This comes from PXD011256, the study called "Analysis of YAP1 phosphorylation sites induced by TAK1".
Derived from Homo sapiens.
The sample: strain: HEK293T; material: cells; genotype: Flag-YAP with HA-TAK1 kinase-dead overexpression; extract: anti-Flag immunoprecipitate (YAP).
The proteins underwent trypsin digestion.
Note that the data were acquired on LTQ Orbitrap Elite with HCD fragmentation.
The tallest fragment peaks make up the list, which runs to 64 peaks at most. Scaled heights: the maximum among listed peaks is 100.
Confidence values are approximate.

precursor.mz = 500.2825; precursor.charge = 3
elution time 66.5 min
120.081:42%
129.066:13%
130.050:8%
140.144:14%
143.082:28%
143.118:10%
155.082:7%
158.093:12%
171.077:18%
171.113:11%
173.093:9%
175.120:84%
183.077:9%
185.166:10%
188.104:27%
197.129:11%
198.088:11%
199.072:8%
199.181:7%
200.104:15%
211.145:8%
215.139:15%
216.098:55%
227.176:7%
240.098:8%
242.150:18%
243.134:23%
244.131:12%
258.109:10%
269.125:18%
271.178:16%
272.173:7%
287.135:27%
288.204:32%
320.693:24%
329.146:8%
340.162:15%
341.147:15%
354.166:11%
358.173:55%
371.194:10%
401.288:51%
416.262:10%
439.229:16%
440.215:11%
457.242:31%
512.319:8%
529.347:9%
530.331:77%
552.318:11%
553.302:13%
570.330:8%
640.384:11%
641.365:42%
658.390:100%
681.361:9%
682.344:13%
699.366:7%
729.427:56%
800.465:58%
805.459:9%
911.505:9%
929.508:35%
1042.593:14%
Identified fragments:
ion	m/z
y1 +R	175.120
y2 +L	288.204
y3 +L	401.288
y4 +E	530.331
y5 +Q	658.390
y6 +A	729.427
y7 +A	800.465
y8 +E	929.508
y9 +L	1042.593
b2 +NT	216.098
b3 +A	287.135
b4 +A	358.173
b5 +V	457.242
b6 +L	570.330
b7 +E	699.366
y1-NH3	158.093
y2-NH3	271.178
y4-H2O	512.319
y5-H2O	640.384
y5-NH3	641.365
y5-H2O²⁺	320.693
y8-H2O	911.505
b2-H2O	198.088
b2-NH3	199.072
b3-H2O	269.125
b4-H2O	340.162
b4-NH3	341.147
b5-H2O	439.229
b5-NH3	440.215
b6-H2O	552.318
b6-NH3	553.302
b7-H2O	681.361
b7-NH3	682.344
a2	188.104
int. AA	143.082
int. AV-CO	143.118
int. TA-H2O	155.082
int. AV	171.113
int. TA	173.093
int. LL-CO	199.181
int. AQ	200.104
int. LE-CO	215.139
int. LL	227.176
int. QE-H2O	240.098
int. AAV	242.150
int. LE	243.134
int. TAA	244.131
int. QE	258.109
int. AQE	329.146
int. QEL	371.194
Candidates: {"NTAAVLEAAQELLR": 0.99}
Mods: none | Precursor error: +7.0 ppm | Matched intensity: 87% | Source protein: ATPase family gene 2 protein homolog B (AFG2B, Q9BVQ7) | Residues: 127-140 | Species: Homo sapiens | Measured neutral mass: 1497.826 Da